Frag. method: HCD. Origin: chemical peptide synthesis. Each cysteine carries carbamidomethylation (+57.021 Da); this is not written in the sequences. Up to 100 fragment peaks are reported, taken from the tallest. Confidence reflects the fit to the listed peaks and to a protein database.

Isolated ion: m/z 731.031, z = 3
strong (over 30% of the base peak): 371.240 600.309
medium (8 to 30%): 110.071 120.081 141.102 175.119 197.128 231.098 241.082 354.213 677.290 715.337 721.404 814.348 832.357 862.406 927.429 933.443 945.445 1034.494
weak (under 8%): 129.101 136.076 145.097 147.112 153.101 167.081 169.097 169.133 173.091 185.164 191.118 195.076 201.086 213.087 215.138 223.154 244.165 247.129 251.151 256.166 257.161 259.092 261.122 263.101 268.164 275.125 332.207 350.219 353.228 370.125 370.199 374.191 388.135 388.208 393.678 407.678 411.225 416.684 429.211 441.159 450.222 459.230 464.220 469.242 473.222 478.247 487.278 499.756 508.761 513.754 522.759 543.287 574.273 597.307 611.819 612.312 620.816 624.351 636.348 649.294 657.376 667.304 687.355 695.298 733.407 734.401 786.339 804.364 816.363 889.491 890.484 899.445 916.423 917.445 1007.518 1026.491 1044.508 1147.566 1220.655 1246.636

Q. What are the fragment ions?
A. 110.071 (imm. H), 120.081 (imm. F), 145.097 (int(TA-CO)), 169.133 (int(PV-CO)), 173.091 (int(TA)), 175.119 (y1), 197.128 (int(PV)), 201.086 (int(EA)), 213.087 (int(DP)), 215.138 (int(LT)), 223.154 (int(HL-CO)), 231.098 (a2), 241.082 (b2-H2O), 247.129 (int(HH-CO)), 251.151 (int(HL)), 257.161 (y2-NH3), 259.092 (b2), 263.101 (int(FD)), 275.125 (int(HH)), 350.219 (int(HLV)), 353.228 (y3-H2O), 354.213 (y3-NH3), 370.125 (b3-H2O), 371.240 (y3), 374.191 (int(VHH)), 388.135 (b3), 388.208 (int(HHL)), 407.678 (b7-H2O²⁺), 416.684 (b7²⁺), 441.159 (b4-H2O), 464.220 (b8-H2O²⁺), 469.242 (y4-NH3), 473.222 (b8²⁺), 487.278 (int(VHHL)), 513.754 (b9-H2O²⁺), 522.759 (b9²⁺), 543.287 (y5), 600.309 (y6), 620.816 (b11-H2O²⁺), 667.304 (a6), 677.290 (b6-H2O), 695.298 (b6), 715.337 (y7), 804.364 (a7), 814.348 (b7-H2O), 832.357 (b7), 862.406 (y8), 916.423 (y9-NH3), 917.445 (a8), 927.429 (b8-H2O), 933.443 (y9), 945.445 (b8), 1026.491 (b9-H2O), 1034.494 (y10), 1044.508 (b9), 1147.566 (y11), 1246.636 (y12)

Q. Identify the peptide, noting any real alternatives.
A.
1) EEEAVHHLVLTAFDGGDPVR (0.99)

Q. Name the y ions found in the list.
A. y1, y3, y5, y6, y7, y8, y9, y10, y11 and y12.

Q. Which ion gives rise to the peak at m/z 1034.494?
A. Peak at m/z 1034.494, assigned y10: the last 10 residues (TAFDGGDPVR), charge 1+.

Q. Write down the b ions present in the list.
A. b2, b3, b6, b7, b8 and b9.